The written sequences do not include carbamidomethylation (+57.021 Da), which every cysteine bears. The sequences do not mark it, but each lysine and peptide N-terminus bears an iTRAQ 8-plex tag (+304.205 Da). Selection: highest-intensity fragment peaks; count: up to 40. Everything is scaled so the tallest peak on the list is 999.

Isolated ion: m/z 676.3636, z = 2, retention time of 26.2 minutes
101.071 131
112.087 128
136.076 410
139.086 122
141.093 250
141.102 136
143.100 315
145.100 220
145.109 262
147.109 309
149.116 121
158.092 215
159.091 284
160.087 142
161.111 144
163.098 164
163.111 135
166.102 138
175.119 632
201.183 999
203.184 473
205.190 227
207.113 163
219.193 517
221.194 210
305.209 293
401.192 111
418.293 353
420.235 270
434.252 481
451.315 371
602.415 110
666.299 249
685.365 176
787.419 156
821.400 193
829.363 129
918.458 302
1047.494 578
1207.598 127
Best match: EMGAQIWGR
P(correct): 0.90
Other contenders: none
Calculated monoisotopic mass: 1350.7021 Da | Precursor error: +7.8 ppm | Bond coverage: 4 of 8 | Order not shown by the fragments: G3-Q5, I6-G8
What each peak is: Imm-Q 101.07, Imm-R-NH3 112.09, y1-NH3 158.09, Imm-W 159.09, y1 175.12, cleaved tag 305.21, y3-NH3 401.19, b1 434.25, y7 787.42, b5 821.40, y8 918.46

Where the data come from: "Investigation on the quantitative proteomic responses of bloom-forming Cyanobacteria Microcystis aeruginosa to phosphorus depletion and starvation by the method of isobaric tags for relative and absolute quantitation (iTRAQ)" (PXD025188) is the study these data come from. Material from Microcystis aeruginosa was analysed. Experimental condition: strain: FACHB-905; material: cells; medium: BG-11 with varied phosphorus; time: 7 days; mixed conditions: phosphorus 5.4 mg/L (2 replicates), 0.054 mg/L (3 replicates), 0 mg/L (3 replicates); fraction: SCX fraction 6. Protease for the digest: trypsin. Acquisition: HCD on Q Exactive HF.